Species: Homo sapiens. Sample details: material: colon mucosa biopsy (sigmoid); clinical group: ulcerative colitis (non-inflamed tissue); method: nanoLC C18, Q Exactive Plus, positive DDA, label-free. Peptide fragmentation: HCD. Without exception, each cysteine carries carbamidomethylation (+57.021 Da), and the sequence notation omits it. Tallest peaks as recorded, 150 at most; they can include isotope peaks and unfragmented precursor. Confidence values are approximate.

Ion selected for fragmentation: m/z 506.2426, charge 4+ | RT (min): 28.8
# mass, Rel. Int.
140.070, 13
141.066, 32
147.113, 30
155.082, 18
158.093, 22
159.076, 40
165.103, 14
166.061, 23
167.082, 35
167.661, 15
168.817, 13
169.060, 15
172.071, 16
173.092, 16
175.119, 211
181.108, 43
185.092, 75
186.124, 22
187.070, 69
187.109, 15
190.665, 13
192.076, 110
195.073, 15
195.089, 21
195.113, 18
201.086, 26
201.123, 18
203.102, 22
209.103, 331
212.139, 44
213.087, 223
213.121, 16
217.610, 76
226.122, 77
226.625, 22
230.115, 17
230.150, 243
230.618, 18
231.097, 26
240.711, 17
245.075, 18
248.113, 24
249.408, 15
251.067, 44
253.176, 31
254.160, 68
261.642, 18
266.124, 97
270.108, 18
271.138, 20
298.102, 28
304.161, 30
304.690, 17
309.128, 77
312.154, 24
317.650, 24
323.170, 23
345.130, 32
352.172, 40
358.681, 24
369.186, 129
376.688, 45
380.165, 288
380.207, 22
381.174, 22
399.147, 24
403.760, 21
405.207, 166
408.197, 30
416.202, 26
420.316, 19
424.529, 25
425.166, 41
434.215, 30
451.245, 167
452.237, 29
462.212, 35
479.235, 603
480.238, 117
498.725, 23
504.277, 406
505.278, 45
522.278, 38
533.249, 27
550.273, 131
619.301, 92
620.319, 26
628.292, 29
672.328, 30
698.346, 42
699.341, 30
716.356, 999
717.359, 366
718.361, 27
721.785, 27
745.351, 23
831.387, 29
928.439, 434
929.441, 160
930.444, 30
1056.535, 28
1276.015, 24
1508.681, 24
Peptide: AHGNVAEGETKPDPDVTER - 99%
Molecular formula: C83H132N26O33 | Theoretical neutral mass: 2020.9450 Da | Error: -1.8 ppm | Source protein: Hemopexin (HPX, P02790) | Position in protein: 31-49 | Organism: Homo sapiens | Order not shown by the fragments: A1-H2, G8-T10
Assignments: y1-NH3 158.093, int(EG-CO) 159.076, int(EG-H2O) 169.060, int(GN) 172.071, int(AE-CO) 173.092, y1 175.119, a2 181.108, int(PD-CO) 185.092, int(EG) 187.070, int(HG) 195.089, int(AE) 201.086, int(VT) 201.123, int(ET-CO) 203.102, b2 209.103, int(TK-H2O) 212.139, int(PD) 213.087, int(TK) 230.150, int(ET) 231.097, b3-H2O 248.113, b3 266.124, int(GNV) 271.138, y2 304.161, int(HGN) 309.128, int(PDV) 312.154, a4 352.172, y6 2+ 358.681, b4 380.165, y3 405.207, int(HGNV) 408.197, int(PDPD) 425.166, b5-NH3 462.212, b5 479.235, b5 isotope 480.238, y4 504.277, y4 isotope 505.278, a6 522.278, b6-NH3 533.249, b6 550.273, y5 619.301, y12 2+ 672.328, y6-H2O 698.346, y6 716.356, y6 isotope 717.359, y6 2nd isotope 718.361, y7 831.387, y8 928.439, y8 isotope 929.441, y8 2nd isotope 930.444, y9 1056.535